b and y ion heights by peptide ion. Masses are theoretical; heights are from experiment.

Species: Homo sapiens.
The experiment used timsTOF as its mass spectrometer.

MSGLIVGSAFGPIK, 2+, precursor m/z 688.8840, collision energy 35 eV
219.080	279	b(2)
276.101	176	b(3)
389.185	346	b(4)
414.271	236	y(4)
502.269	603	b(5)
561.340	233	y(5)
601.338	219	b(6)
632.377	350	y(6)
658.359	480	b(7)
719.409	173	y(7)
776.430	254	y(8)
816.428	198	b(9)
875.499	999	y(9)
963.497	194	b(10)
988.583	162	y(10)
1020.518	230	b(11)
1158.688	244	y(12)
1230.655	124	b(13)
1245.720	124	y(13)

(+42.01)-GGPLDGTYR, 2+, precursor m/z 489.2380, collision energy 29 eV
338.182	409	y(2)
482.225	999	b(5)
496.251	464	y(4)
611.278	596	y(5)
724.362	278	y(6)
803.357	484	b(8)
821.415	172	y(7)
878.437	222	y(8)

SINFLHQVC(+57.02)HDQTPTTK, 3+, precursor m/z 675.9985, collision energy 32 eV
315.166	204	b(3)
349.208	559	y(3)
446.261	351	y(4)
462.235	389	b(4)
544.245	328	y(9)++
547.309	324	y(5)
575.319	389	b(5)
618.801	453	b(10)++
657.809	948	y(11)++
675.367	555	y(6)
676.314	999	b(11)++
712.378	310	b(6)
726.338	865	y(12)++
740.344	310	b(12)++
782.880	356	y(13)++
790.394	412	y(7)
790.867	106	b(13)++
840.436	532	b(7)
856.415	259	y(14)++
889.918	444	b(15)++
913.436	703	y(15)++
927.453	513	y(8)
939.505	236	b(8)
940.441	398	b(16)++
1087.484	490	y(9)
1099.535	250	b(9)
1186.552	180	y(10)
1314.611	347	y(11)
1451.670	259	y(12)

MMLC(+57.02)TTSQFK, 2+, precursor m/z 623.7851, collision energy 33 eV
263.088	548	b(2)
294.181	197	y(2)
376.172	395	b(3)
422.240	118	y(3)
509.272	419	y(4)
536.203	165	b(4)
610.320	336	y(5)
637.251	195	b(5)
711.367	763	y(6)
738.298	162	b(6)
871.398	999	y(7)
984.482	769	y(8)
1100.457	233	b(9)
1115.522	141	y(9)

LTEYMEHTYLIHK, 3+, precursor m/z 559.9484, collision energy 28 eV
215.139	510	b(2)
284.172	357	y(2)
344.182	315	b(3)
397.256	240	y(3)
510.340	427	y(4)
520.780	572	y(8)++
586.300	469	y(9)++
667.832	589	y(10)++
673.403	199	y(5)
732.353	556	y(11)++
766.366	415	b(12)++
774.451	220	y(6)
782.877	999	y(12)++
911.510	240	y(7)
1040.552	120	y(8)
1168.498	257	b(9)
1171.593	220	y(9)
1281.582	116	b(10)

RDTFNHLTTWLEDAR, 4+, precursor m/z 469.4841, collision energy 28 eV
246.156	422	y(2)
361.183	534	y(3)
386.180	438	b(6)++
442.722	577	b(7)++
490.226	999	y(4)
493.246	961	b(8)++
496.246	294	y(8)++
520.251	374	b(4)
543.770	609	b(9)++
603.310	433	y(5)
634.294	427	b(5)
636.810	577	b(10)++
771.353	331	b(6)
1086.533	299	b(9)

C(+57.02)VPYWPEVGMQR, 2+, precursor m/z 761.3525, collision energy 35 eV
260.106	497	b(2)
357.159	243	b(3)
491.239	370	y(4)
520.222	380	b(4)
590.308	269	y(5)
706.302	760	b(5)
816.403	999	y(7)
1002.483	390	y(8)
1165.546	223	y(9)
1262.599	512	y(10)

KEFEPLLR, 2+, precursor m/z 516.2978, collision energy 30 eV
258.145	347	b(2)
288.203	185	y(2)
405.213	251	b(3)
498.340	820	y(4)
534.256	321	b(4)
627.382	999	y(5)
744.393	146	b(6)
774.451	576	y(6)
857.477	162	b(7)
903.493	394	y(7)

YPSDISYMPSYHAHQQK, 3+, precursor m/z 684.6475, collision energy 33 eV
261.123	391	b(2)
275.171	554	y(2)
348.155	472	b(3)
374.696	668	y(6)++
403.230	500	y(3)
463.182	405	b(4)
540.289	378	y(4)
548.270	763	y(9)++
576.266	371	b(5)
611.326	391	y(5)
613.790	648	y(10)++
663.298	560	b(6)
695.322	817	y(11)++
721.308	999	b(12)++
738.838	810	y(12)++
748.385	607	y(6)
795.380	574	y(13)++
826.362	661	b(7)
852.894	479	y(14)++
896.410	479	y(15)++
911.448	635	y(7)
944.936	452	y(16)++
953.415	425	b(16)++
957.402	432	b(8)
998.480	310	y(8)
1095.533	594	y(9)
1141.487	277	b(10)
1226.573	628	y(10)

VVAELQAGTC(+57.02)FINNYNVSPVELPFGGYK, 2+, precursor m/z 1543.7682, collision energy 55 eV
367.198	565	y(3)
424.219	835	y(4)
512.308	606	b(5)
640.366	598	b(6)
668.340	893	y(6)
711.404	237	b(7)
768.425	295	b(8)
781.424	860	y(7)
869.473	270	b(9)
1106.588	565	y(10)
1193.620	999	y(11)
1289.656	442	b(12)
1403.699	270	b(13)
1683.838	221	y(15)